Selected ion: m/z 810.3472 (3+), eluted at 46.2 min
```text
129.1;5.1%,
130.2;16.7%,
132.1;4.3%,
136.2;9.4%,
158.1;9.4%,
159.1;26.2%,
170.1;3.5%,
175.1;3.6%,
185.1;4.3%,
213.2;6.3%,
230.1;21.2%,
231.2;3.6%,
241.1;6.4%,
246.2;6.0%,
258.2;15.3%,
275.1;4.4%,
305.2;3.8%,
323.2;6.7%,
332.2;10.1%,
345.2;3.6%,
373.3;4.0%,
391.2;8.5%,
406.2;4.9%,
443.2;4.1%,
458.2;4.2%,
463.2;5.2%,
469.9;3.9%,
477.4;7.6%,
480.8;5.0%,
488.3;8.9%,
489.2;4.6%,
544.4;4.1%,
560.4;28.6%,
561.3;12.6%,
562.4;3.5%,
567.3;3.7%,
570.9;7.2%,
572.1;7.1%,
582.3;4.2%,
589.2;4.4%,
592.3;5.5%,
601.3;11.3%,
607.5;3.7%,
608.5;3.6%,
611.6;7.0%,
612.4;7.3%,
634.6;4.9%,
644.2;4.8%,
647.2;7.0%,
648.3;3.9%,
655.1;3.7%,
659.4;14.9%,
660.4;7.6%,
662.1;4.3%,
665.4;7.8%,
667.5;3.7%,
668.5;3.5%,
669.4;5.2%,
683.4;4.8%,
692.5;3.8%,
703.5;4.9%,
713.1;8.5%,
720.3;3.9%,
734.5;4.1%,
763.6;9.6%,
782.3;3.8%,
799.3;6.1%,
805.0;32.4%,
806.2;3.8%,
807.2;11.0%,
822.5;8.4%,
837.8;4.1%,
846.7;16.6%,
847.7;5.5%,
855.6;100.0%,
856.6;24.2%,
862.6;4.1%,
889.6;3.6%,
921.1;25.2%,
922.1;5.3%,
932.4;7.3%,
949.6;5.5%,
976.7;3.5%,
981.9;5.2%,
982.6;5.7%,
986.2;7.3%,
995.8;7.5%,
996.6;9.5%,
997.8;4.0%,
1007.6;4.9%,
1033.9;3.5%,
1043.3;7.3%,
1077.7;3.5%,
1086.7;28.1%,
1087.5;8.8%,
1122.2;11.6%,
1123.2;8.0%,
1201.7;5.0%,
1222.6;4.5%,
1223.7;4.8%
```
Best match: WASDEMPSTSN(+0.98)GESSKQEAMQK (very likely)
Mods: deamidation on N11
Elemental formula: C98H153N27O41S2
Theoretical neutral mass: 2428.0159 Da
Explained intensity: 38%
Precursor neutral mass: 2428.020 Da
Order not fixed by the main ion series: D4-E5, G12-S14, Q17-E18, Q21-K22
Peak annotations: {"159.1": "immonium W", "230.1": "a2", "258.2": "b2", "275.1": "y2", "345.2": "b3", "406.2": "y3", "477.4": "y4", "669.4": "y12^2", "713.1": "y13^2", "720.3": "b6", "734.5": "y6", "763.6": "y14^2", "799.3": "b7-18", "807.2": "y15^2", "846.7": "y16-18^2", "855.6": "y16^2", "862.6": "y7", "921.1": "y17^2", "949.6": "y8", "1086.7": "y20^2", "1122.2": "y21^2", "1222.6": "y11"}

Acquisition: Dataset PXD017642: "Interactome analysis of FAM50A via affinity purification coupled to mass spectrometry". This sample is of Homo sapiens origin. Sample details: strain: HEK-293T/17; material: cells, whole-cell extract; extract: streptavidin affinity purification, on-bead tryptic digest. The sample was digested using trypsin. Acquisition: HCD on Orbitrap Fusion. Expect fragment mass errors of up to 0.5 m/z.